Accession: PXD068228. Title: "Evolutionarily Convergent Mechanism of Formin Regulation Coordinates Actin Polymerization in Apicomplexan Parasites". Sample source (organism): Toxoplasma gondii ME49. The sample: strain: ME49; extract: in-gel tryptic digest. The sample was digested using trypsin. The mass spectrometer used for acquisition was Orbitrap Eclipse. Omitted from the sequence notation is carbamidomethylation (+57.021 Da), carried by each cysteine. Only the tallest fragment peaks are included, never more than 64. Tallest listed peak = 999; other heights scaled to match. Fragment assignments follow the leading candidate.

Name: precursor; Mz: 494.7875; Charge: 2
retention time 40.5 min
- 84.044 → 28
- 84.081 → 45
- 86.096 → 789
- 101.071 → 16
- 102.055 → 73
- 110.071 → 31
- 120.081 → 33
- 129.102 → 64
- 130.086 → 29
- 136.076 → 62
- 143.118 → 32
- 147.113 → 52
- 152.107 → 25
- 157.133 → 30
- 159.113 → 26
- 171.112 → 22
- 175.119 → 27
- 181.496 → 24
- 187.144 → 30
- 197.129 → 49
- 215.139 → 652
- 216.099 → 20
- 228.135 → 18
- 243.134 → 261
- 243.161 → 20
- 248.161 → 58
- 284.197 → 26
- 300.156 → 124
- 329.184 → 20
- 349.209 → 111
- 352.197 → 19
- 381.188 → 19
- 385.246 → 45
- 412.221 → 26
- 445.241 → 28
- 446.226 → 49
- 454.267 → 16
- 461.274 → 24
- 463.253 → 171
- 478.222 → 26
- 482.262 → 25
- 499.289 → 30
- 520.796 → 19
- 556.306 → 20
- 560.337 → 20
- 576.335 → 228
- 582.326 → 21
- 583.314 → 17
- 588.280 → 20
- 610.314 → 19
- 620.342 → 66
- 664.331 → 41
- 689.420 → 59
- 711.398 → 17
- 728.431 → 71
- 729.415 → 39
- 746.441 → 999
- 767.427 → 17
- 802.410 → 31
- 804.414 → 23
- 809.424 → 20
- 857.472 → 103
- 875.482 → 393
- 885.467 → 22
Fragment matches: immonium E-H2O 84.044, immonium K-NH3 84.081, immonium L/I 86.096, immonium E 102.055, y1-H2O 129.102, y1-NH3 130.086, int(GL-CO) 143.118, y1 147.113, int(GL) 171.112, a2 215.139, int(NT) 216.099, int(LN) 228.135, b2 243.134, y2 248.161, int(GLL) 284.197, b3 300.156, int(LNT) 329.184, y3 349.209, y4-H2O 445.241, y4-NH3 446.226, y4 463.253, y5 576.335, y6 689.420, y7-H2O 728.431, y7-NH3 729.415, y7 746.441, y8-H2O 857.472, y8 875.482
Suggested sequence: LEGLLNTTK (0.99)
Modifications: none
Theoretical neutral mass: 987.5601 Da
Precursor error: +0.4 ppm
Explained intensity: 82%
Bond coverage: 8 of 8
Source protein: C2H2-type domain-containing protein (TGME49_293630, A0A125YPX6)
Protein positions: 565-573
Neutral mass: 987.560 Da
Residues the ladder does not order: none